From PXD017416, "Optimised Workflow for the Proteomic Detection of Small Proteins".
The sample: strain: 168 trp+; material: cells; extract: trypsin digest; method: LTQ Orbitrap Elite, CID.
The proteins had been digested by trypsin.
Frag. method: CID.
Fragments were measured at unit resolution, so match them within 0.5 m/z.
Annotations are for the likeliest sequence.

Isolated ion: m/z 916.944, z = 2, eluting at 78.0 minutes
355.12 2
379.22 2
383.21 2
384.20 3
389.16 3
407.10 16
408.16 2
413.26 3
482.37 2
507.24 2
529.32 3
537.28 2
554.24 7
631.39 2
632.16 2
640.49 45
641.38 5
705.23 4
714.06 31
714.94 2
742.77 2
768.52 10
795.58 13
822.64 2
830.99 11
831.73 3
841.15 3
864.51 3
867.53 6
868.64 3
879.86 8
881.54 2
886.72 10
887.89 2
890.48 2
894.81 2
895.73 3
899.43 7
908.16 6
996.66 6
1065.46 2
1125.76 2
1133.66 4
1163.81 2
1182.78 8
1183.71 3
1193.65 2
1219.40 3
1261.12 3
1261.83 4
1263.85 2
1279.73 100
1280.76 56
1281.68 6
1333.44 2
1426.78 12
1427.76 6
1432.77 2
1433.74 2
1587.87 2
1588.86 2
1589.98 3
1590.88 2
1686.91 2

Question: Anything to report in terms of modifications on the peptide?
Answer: Yes, the following: carbamidomethylation on the N-terminus.

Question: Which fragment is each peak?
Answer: 383.21 (y3), 482.37 (y4), 640.49 (y6), 768.52 (y7), 867.53 (y8), 996.66 (y9), 1182.78 (y11), 1279.73 (y12), 1426.78 (y13), 714.06 (y13++), 1589.98 (y14), 795.58 (y14++), 830.99 (y15++), 407.10 (b3), 554.24 (b4), 1065.46 (b9), 1193.65 (b10), 1686.91 (b15), 1261.83 (y12-H2O), 389.16 (b3-H2O), 537.28 (b4-NH3), 379.22 (a3), 908.16 (precursor-H2O++), 408.16 (b3 13C), 641.38 (y6 13C), 868.64 (y8 13C), 1183.71 (y11 13C), 1280.76 (y12 13C), 1427.76 (y13 13C), 1590.88 (y14 13C)

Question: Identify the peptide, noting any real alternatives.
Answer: [+57.0215]-DAYFPGEEVQGTVHVK
Certainty: 85%
Not ruled out: D[+57.0215]AYFPGEEVQGTVHVK (5%)
Positional isomers that this scan does not fully resolve.

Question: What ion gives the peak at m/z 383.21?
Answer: The signal at m/z 383.21 corresponds to y3, namely the last 3 residues (HVK), charge 1+.

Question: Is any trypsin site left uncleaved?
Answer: None present.

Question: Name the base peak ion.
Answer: The peak at m/z 1279.73 is assigned to y12, which represents the last 12 residues (PGEEVQGTVHVK), charge 1+.

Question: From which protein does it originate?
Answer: Sporulation-control protein spo0M (spo0M, P71088), residues 25 to 40.